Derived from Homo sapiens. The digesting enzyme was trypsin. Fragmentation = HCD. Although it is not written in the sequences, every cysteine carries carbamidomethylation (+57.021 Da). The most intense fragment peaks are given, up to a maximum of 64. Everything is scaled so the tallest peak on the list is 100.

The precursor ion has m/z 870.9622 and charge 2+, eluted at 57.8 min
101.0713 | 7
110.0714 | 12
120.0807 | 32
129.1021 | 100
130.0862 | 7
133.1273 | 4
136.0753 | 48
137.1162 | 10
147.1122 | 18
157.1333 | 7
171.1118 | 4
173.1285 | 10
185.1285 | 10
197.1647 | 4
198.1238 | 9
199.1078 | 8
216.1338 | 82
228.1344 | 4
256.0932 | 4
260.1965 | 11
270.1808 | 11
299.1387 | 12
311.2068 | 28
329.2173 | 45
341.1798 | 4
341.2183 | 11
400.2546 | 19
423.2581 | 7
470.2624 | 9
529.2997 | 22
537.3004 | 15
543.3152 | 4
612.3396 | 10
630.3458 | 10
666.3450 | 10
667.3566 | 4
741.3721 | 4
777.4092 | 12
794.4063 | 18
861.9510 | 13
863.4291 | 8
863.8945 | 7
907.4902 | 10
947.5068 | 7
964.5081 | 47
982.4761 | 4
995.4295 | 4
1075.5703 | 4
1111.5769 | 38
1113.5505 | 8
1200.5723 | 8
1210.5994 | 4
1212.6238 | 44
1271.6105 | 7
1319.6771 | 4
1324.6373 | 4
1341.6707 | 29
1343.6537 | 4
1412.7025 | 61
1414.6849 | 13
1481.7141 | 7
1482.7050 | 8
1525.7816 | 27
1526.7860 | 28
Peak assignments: 147.1122 -> y(1) +K, 260.1965 -> y(2) +I, 423.2581 -> y(3) +Y, 537.3004 -> y(4) +N, 666.3450 -> y(5) +E, 794.4063 -> y(6) +Q, 907.4902 -> y(7) +L, 964.5081 -> y(8) +G, 1111.5769 -> y(9) +F, 1212.6238 -> y(10) +T, 1341.6707 -> y(11) +E, 1412.7025 -> y(12) +A, 1525.7816 -> y(13) +I, 216.1338 -> b(2) +SK, 329.2173 -> b(3) +I, 400.2546 -> b(4) +A, 529.2997 -> b(5) +E, 630.3458 -> b(6) +T, 777.4092 -> b(7) +F, 947.5068 -> b(9) +GL, 1075.5703 -> b(10) +Q, 1481.7141 -> b(13) +ENY, 741.3721 -> b(13)(2+), 129.1021 -> y(1)-H2O, 130.0862 -> y(1)-NH3, 1324.6373 -> y(11)-NH3, 198.1238 -> b(2)-H2O, 199.1078 -> b(2)-NH3, 311.2068 -> b(3)-H2O, 612.3396 -> b(6)-H2O, 861.9510 -> prec-H2O(2+), 157.1333 -> int(IA-CO), 171.1118 -> int(GL), 185.1285 -> int(IA), 101.0713 -> Q immonium, 120.0807 -> F immonium, 136.0753 -> Y immonium, 1482.7050 -> b(13)+i, 1526.7860 -> y(13)+i
Peptide: SKIAETFGLQENYIK
Est. probability: 99%
PTMs: none
Theoretical neutral mass: 1739.9094 Da
Error: +0.3 ppm
Intensity explained: 84%
Measured neutral mass: 1739.910 Da